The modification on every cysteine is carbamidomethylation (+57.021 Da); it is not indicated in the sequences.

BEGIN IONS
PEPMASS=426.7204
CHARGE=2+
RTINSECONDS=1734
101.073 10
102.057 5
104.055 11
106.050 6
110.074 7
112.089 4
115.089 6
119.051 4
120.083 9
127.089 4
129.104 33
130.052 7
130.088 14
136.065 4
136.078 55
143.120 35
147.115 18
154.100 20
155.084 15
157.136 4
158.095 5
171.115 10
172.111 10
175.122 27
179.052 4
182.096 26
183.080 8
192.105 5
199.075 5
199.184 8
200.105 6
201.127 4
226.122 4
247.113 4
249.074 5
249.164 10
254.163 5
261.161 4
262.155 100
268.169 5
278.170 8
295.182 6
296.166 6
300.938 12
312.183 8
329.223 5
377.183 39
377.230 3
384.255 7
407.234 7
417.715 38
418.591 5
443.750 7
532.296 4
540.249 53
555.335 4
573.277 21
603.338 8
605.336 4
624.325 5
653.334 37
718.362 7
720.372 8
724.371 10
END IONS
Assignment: QALYDSR
Posterior probability: 99%
Mods: none
Precursor error: +14.7 ppm
Cleavages seen: 6 of 6
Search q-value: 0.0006
Neutral mass: 851.426 Da
Order not shown by the fragments: none
Marked peaks:
  175.122 y_1
  262.155 y_2
  377.183 y_3
  540.249 y_4
  653.334 y_5
  724.371 y_6
  200.105 b_2
  158.095 y_1-NH3
  182.096 b_2-H2O
  183.080 b_2-NH3
  295.182 b_3-H2O
  296.166 b_3-NH3
  573.277 b_5-H2O
  101.073 a_1
  172.111 a_2
  417.715 p-H2O++
  112.089 imm(R-NH3)
  136.078 imm(Y)

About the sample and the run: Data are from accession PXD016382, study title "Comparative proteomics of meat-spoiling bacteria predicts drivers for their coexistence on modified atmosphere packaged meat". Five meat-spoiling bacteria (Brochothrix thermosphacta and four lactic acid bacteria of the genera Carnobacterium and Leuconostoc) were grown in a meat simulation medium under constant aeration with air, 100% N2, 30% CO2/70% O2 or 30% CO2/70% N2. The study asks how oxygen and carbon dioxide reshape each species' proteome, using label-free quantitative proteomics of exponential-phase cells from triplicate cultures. Conditions of this sample: material: bacterial cells; medium: meat simulation medium; time: exponential growth phase. Proteolytic enzyme: trypsin. The mass spectrometer used was Q Exactive HF-X, with HCD as the fragmentation method.